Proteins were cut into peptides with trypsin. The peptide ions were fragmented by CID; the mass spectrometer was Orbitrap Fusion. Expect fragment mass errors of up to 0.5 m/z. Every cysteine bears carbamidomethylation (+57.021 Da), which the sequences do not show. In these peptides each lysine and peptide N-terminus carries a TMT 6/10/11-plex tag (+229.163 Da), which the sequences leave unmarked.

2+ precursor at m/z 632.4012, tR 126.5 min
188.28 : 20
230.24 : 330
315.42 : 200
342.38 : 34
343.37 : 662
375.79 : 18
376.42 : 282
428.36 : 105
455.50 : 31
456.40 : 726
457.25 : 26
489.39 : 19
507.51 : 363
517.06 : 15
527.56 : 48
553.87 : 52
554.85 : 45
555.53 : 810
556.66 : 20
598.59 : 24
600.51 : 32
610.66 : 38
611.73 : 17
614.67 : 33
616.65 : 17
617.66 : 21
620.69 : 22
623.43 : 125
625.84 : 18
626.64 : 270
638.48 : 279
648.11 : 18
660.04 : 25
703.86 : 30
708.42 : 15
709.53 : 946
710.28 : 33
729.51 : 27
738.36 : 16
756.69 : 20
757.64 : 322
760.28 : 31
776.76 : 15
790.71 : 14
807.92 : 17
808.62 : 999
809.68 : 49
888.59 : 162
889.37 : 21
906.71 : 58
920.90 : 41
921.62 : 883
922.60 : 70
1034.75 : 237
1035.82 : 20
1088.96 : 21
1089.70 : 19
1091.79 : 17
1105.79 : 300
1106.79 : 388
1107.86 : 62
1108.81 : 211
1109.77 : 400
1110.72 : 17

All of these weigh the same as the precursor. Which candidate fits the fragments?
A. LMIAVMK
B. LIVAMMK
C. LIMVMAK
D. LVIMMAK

Answer: B, LIVAMMK.

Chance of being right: 99%
Assignments: y5 808.62; y4 709.53; y6 921.62; b3 555.53; b2 456.40; b1 343.37; y2 507.51; b5 757.64; y1 376.42; y3 638.48; b4 626.64; a1 315.42; b6 888.59; prec-H2O++ 623.43; a2 428.36; y6 isotope 922.60; y5 isotope 809.68; a3 527.56; a5 729.51; b2 isotope 457.25; a4 598.59; b3 isotope 556.66